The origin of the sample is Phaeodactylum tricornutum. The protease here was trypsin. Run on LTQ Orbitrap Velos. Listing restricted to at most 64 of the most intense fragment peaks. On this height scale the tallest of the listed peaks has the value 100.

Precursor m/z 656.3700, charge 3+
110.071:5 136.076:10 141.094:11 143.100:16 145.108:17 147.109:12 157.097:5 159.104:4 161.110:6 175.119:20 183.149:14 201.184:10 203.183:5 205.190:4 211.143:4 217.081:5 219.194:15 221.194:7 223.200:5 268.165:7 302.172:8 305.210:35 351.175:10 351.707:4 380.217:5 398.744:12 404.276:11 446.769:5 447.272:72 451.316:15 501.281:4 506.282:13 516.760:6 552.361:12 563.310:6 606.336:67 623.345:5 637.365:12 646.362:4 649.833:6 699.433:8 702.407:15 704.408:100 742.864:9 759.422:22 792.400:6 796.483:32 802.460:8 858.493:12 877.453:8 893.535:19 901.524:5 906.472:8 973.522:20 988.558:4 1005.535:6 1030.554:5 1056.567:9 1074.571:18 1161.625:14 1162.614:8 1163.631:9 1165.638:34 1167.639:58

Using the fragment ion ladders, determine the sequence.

Precursor m/z 656.3700 at 3+ works out to 1966.088 Da neutral mass.

In the y series, reading runs from the C-terminus and begins at water plus a proton (19.018):
y1 451.316: +432.298 = K(+304.21)
y2 552.361: +101.045 = T
y3 699.433: +147.072 = F
y4 796.483: +97.050 = P
y5 893.535: +97.052 = P
Step from the final y ion to the whole peptide (MH+): 1073.56 = a gap of unknown composition

The b ions, taken from the N-terminus, build up from a proton (1.007):
b? 506.282: +505.275 = a gap that fits N + S, after taking off the terminal +304.21 (order open)
b? 702.407: +196.125 = a gap that fits P + V (order open)
b? 759.422: +57.015 = G
b? 858.493: +99.071 = V
b? 973.522: +115.029 = D
b? 1074.571: +101.049 = T

Combined: {505.275}{196.125}GVDTPPFTK(+304.21). These steps give only the mass of each gap.

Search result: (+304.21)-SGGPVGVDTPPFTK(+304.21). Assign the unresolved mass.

(+304.21)-SGG accounts for the 505.275 gap (calc. 505.280).
PV accounts for the 196.125 gap (calc. 196.121).
Peptide mass: 1966.099 Da (calculated).

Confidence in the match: 99%
Identified fragments: {"y1": 451.32, "y2": 552.36, "y3": 699.43, "y4": 796.48, "y4++": 398.74, "y5": 893.54, "y5++": 447.27, "b3": 506.28, "b5": 702.41, "b6": 759.42, "b7": 858.49, "b8": 973.52, "b9": 1074.57, "b9-H2O": 1056.57, "intact tag": 305.21}